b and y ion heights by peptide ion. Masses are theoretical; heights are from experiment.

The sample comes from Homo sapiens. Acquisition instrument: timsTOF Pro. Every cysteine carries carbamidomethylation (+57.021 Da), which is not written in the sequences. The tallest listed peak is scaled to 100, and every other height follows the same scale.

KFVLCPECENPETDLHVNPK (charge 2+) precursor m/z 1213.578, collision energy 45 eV
Masse 244.166, Int. 100 = y2
Masse 358.208, Int. 53 = y3
Masse 375.239, Int. 32 = b3
Masse 594.336, Int. 77 = y5
Masse 648.354, Int. 27 = b5
Masse 822.447, Int. 94 = y7
Masse 1149.590, Int. 22 = y10

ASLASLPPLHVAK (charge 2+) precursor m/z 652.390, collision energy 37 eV
Masse 272.160, Int. 60 = b3
Masse 317.218, Int. 21 = y3
Masse 343.198, Int. 42 = b4
Masse 430.230, Int. 33 = b5
Masse 454.277, Int. 34 = y4
Masse 567.361, Int. 23 = y5
Masse 664.414, Int. 26 = y6
Masse 761.467, Int. 100 = y7
Masse 874.551, Int. 34 = y8
Masse 961.583, Int. 36 = y9
Masse 1032.620, Int. 16 = y10

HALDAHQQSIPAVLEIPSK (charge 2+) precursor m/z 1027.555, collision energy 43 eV
Masse 331.198, Int. 95 = y3
Masse 437.214, Int. 100 = b4
Masse 444.282, Int. 34 = y4
Masse 573.324, Int. 56 = y5
Masse 645.310, Int. 19 = b6
Masse 686.408, Int. 89 = y6
Masse 773.369, Int. 42 = b7
Masse 785.477, Int. 44 = y7
Masse 856.514, Int. 35 = y8
Masse 901.427, Int. 18 = b8
Masse 953.567, Int. 66 = y9
Masse 1101.544, Int. 18 = b10
Masse 1153.683, Int. 52 = y11

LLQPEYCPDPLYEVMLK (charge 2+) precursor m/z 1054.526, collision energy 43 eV
Masse 355.234, Int. 100 = b3
Masse 391.237, Int. 56 = y3
Masse 490.306, Int. 58 = y4
Masse 581.329, Int. 16 = b5
Masse 619.348, Int. 53 = y5
Masse 744.393, Int. 58 = b6
Masse 782.412, Int. 52 = y6
Masse 895.496, Int. 26 = y7
Masse 904.423, Int. 73 = b7
Masse 992.549, Int. 58 = y8
Masse 1107.575, Int. 27 = y9
Masse 1204.628, Int. 14 = y10
Masse 1364.659, Int. 16 = y11

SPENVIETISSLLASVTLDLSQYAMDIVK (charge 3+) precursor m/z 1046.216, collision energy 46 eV
Masse 428.178, Int. 37 = b4
Masse 474.292, Int. 87 = y4
Masse 527.246, Int. 100 = b5
Masse 640.330, Int. 69 = b6
Masse 676.370, Int. 37 = y6
Masse 839.433, Int. 97 = y7
Masse 841.937, Int. 78 = y15++
Masse 870.420, Int. 15 = b8
Masse 967.492, Int. 19 = y8
Masse 983.504, Int. 19 = b9
Masse 1054.524, Int. 34 = y9
Masse 1077.572, Int. 36 = y20++
Masse 1157.568, Int. 36 = b11
Masse 1167.608, Int. 55 = y10
Masse 1496.766, Int. 15 = y13
Masse 1595.835, Int. 76 = y14

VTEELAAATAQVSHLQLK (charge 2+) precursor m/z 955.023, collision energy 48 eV
Masse 330.166, Int. 56 = b3
Masse 388.255, Int. 33 = y3
Masse 459.209, Int. 93 = b4
Masse 501.340, Int. 57 = y4
Masse 572.293, Int. 37 = b5
Masse 638.398, Int. 76 = y5
Masse 643.330, Int. 100 = b6
Masse 714.367, Int. 18 = b7
Masse 725.430, Int. 79 = y6
Masse 785.404, Int. 63 = b8
Masse 824.499, Int. 71 = y7
Masse 886.452, Int. 47 = b9
Masse 952.557, Int. 8 = y8
Masse 957.489, Int. 40 = b10
Masse 1023.595, Int. 50 = y9
Masse 1085.547, Int. 8 = b11
Masse 1124.642, Int. 80 = y10
Masse 1195.679, Int. 45 = y11
Masse 1266.716, Int. 18 = y12
Masse 1271.648, Int. 10 = b13
Masse 1337.754, Int. 54 = y13
Masse 1450.838, Int. 37 = y14